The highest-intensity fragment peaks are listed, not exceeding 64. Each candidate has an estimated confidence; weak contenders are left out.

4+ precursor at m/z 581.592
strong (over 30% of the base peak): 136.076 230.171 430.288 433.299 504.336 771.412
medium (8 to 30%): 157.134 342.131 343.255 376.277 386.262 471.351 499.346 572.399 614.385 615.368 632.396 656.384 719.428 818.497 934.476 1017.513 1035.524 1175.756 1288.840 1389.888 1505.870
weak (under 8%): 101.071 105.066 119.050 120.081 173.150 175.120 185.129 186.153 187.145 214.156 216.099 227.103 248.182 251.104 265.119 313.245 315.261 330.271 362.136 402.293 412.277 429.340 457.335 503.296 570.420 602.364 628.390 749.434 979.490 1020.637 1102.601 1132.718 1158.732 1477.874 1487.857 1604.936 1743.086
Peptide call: (+229.16)-LSPEDYTLK(+229.16)VSQAGK(+229.16), probability 0.99
Modified residues: a TMT 6/10/11-plex tag on the N-terminus, a TMT 6/10/11-plex tag on K9 and a TMT 6/10/11-plex tag on K15; Share of listed intensity explained: 86%; Cleavages seen: 13 of 14; From protein: Cathepsin D (CTSD, P07339); Measured neutral mass: 2322.339 Da; Stretches of unproven order: P3-E4
Annotated peaks: imm Q 101.071, imm Y 136.076, int(SQ) 216.099, int(PE) 227.103, whole tag 230.171, int(YT) 265.119, a1 315.261, int(PED) 342.131, b1 343.255, y1 376.277, a2 402.293, b2-H2O 412.277, int(K(+229.16)V-CO) 429.340, b2 430.288, y2 433.299, int(K(+229.16)V) 457.335, int(LK(+229.16)) 471.351, a3 499.346, y3 504.336, int(LK(+229.16)V) 570.420, int(TLK(+229.16)) 572.399, y4-H2O 614.385, y4-NH3 615.368, a4 628.390, y4 632.396, b4 656.384, y5 719.428, b5 771.412, y6 818.497, b6 934.476, b7-H2O 1017.513, b7 1035.524, y7-NH3 1158.732, y7 1175.756, y8 1288.840, y9 1389.888, a9 1477.874, b9-H2O 1487.857, b9 1505.870, b10 1604.936

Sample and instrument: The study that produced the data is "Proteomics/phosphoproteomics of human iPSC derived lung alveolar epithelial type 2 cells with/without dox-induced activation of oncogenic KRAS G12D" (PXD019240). Taxonomy: Homo sapiens. Sample details: strain: iPSC line with NKX2-1 GFP and SFTPC tdTomato reporters; material: iPSC-derived alveolar epithelial type 2 cells; genotype: doxycycline-inducible KRAS G12D in AAVS1; extract: whole proteome; tmt mix: doxycycline vs vehicle. Proteins were cut into peptides with trypsin. For these measurements the instrument was Q Exactive HF-X. Note that fragments of known charge are reported as if singly charged.